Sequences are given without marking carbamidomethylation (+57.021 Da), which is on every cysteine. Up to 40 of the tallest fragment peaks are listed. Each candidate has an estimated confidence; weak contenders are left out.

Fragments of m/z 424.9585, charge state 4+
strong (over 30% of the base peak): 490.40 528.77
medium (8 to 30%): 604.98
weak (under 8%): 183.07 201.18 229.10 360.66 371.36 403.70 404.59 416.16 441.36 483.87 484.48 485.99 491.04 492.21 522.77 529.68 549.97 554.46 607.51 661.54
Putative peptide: LDFITHSYPHDWR[Label:13C(6)15N(4)] 0.99
Formula: C73[13C]6H107N17[15N]4O21; Precursor mass error: +0.9 ppm; Explained intensity: 86%; Bonds covered: 5 of 12; Observed mass: 1695.805 Da
Assignments: a2 201.18, b2 229.10, y2 371.36, y9+++ 403.70, y10+++ 441.36, y11+++ 490.40, y12+++ or b9-H2O++ 528.77, y8++ 554.46, y9++ 604.98, y10++ 661.54

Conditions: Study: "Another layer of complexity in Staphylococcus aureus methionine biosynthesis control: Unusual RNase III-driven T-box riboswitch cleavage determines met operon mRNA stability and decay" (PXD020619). The sample comes from Staphylococcus aureus subsp. aureus str. Newman. Digested with trypsin. For these spectra the fragmentation method was CID. Low-resolution MS/MS; allow 0.5 m/z on fragment masses.